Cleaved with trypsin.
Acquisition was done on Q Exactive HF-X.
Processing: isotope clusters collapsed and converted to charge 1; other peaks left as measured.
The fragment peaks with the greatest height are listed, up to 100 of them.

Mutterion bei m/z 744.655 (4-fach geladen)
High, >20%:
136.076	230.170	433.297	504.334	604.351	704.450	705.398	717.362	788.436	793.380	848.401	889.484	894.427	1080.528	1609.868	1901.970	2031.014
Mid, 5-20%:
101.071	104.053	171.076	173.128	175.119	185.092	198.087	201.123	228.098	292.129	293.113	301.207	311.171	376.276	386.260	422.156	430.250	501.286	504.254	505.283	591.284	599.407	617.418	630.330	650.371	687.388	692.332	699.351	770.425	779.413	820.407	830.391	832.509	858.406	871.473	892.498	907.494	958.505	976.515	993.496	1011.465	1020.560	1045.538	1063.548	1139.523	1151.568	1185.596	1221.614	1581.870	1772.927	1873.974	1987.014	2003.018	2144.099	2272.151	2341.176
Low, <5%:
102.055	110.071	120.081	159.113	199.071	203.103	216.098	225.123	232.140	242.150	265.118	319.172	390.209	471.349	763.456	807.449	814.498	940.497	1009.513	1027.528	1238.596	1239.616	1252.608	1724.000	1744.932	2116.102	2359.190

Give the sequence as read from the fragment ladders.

Precursor m/z 744.655 at 4+ works out to 2974.591 Da neutral mass.

From the C-terminus, the y series, with water plus one proton (19.018) as its origin:
y1 376.276: +357.258 = K(+229.16)
y2 433.297: +57.021 = G
y3 504.334: +71.037 = A
y4 617.418: +113.084 = L/I
y5 704.450: +87.032 = S
y6 832.509: +128.059 = Q
y ion 1724.000: +891.491 = a gap, left open
Remaining mass between the last y ion and MH+: 1251.60 = a gap, left open

b series, N-terminal end first, starting from the mass of a proton (1.007):
b1 301.207: +300.200 = A with the terminal +229.16
b2 430.250: +129.043 = E
b3 501.286: +71.036 = A
b4 630.330: +129.044 = E
b5 717.362: +87.032 = S
b6 848.401: +131.039 = M
b7 1011.465: +163.064 = Y
b8 1139.523: +128.058 = Q
b9 1252.608: +113.085 = L/I
b10 1609.868: +357.260 = K(+229.16)
b11 1772.927: +163.059 = Y
b12 1901.970: +129.043 = E
b13 2031.014: +129.044 = E
b14 2144.099: +113.085 = L/I
b15 2272.151: +128.052 = Q
b16 2359.190: +87.039 = S

Peptide matched to the spectrum: [+229.1629]-AEAESMYQIK[+229.1629]YEELQSLAGK[+229.1629], computed mass 2974.593 Da. These steps cannot tell L from I.

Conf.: 0.99
Fragment annotation: 376.276 (y1+) | 433.297 (y2+) | 504.334 (y3+) | 617.418 (y4+) | 704.450 (y5+) | 832.509 (y6+) | 1724.000 (y11+) | 301.207 (b1+) | 430.250 (b2+) | 501.286 (b3+) | 630.330 (b4+) | 717.362 (b5+) | 848.401 (b6+) | 1011.465 (b7+) | 1139.523 (b8+) | 1252.608 (b9+) | 1609.868 (b10+) | 1772.927 (b11+) | 1901.970 (b12+) | 2031.014 (b13+) | 2144.099 (b14+) | 2272.151 (b15+) | 2359.190 (b16+) | 599.407 (y4-H2O+) | 814.498 (y6-H2O+) | 699.351 (b5-H2O+) | 830.391 (b6-H2O+) | 1063.548 (b14-H2O++) | 2341.176 (b16-H2O+) | 820.407 (a6+) | 1581.870 (a10+) | 1744.932 (a11+) | 1873.974 (a12+) | 2003.018 (a13+) | 2116.102 (a14+) | 173.128 (SL-CO internal) | 198.087 (QS-H2O internal) | 201.123 (SL internal) | 216.098 (QS internal) | 242.150 (QI internal) | 265.118 (YE-CO internal) | 292.129 (YQ internal) | 293.113 (YE internal) | 422.156 (YEE internal) | 471.349 (IK[+229.1629] internal) | 650.371 (K[+229.1629]YE internal) | 763.456 (IK[+229.1629]YE internal) | 779.413 (K[+229.1629]YEE internal) | 101.071 (Q immonium) | 102.055 (E immonium) | 104.053 (M immonium) | 136.076 (Y immonium) | 230.170 (tag ion)